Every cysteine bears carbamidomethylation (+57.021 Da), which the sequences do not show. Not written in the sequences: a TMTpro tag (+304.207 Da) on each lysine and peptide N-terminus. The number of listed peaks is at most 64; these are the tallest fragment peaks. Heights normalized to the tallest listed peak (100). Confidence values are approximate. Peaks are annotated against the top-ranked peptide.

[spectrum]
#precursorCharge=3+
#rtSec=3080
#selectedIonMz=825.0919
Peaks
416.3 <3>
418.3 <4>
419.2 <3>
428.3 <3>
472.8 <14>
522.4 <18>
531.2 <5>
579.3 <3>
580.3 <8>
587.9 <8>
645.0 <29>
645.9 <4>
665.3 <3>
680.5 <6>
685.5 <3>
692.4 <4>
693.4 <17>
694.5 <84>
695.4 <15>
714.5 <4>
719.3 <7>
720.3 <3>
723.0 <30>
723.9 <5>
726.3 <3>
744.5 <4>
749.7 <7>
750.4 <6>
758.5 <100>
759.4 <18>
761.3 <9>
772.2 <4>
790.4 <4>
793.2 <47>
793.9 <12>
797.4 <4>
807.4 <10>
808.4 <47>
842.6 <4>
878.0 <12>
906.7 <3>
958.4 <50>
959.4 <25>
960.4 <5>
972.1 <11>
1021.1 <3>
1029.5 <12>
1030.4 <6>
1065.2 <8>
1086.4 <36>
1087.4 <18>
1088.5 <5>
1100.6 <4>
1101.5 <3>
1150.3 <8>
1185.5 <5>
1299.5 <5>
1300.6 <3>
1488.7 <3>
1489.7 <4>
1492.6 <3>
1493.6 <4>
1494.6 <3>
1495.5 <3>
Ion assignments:
416.3  y4
531.2  y5
719.3  y7
790.4  y8
958.4  y10
1086.4  y12
1185.5  y13
1299.5  y14
472.8  b7^2
522.4  b8^2
587.9  b9^2
645.0  b10^2
694.5  b11^2
723.0  b12^2
758.5  b13^2
807.4  b14^2
842.6  b15^2
878.0  b16^2
906.7  b17^2
972.1  b18^2
1065.2  b20^2
1100.6  b21^2
1150.3  b22^2
1029.5  y11 or b19^2
720.3  y7 M+1
959.4  y10 M+1
1087.4  y12 M+1
1300.6  y14 M+1
First choice: SGSHTVAVMNVGAPAAGMN[+0.9840]AAVR
Chance of being right: 98%
Modified residues: deamidation on N19
Molecular formula: C97[13C]7H174N30[15N]2O33S2
Mass error: +0.0 ppm
Bond coverage: 16 of 22
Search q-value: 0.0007
Protein: ATP-dependent 6-phosphofructokinase, muscle type (PFKM, P08237)
Organism: Homo sapiens
Precursor neutral mass: 2472.254 Da

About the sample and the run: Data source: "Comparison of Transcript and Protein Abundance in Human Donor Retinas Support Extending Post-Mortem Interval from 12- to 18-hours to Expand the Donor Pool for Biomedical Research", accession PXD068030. Sample source (organism): Homo sapiens. Conditions of this sample: material: retina (macular punch inferior to fovea); mixed in multiplex: post-mortem interval 12 h and 18 h, 7 donors; fraction: high pH fraction 23% acetonitrile. Proteolytic enzyme: trypsin. Instrument used: Orbitrap Eclipse. Fragmentation used: CID. The fragment scans are low resolution (about ±0.5 m/z).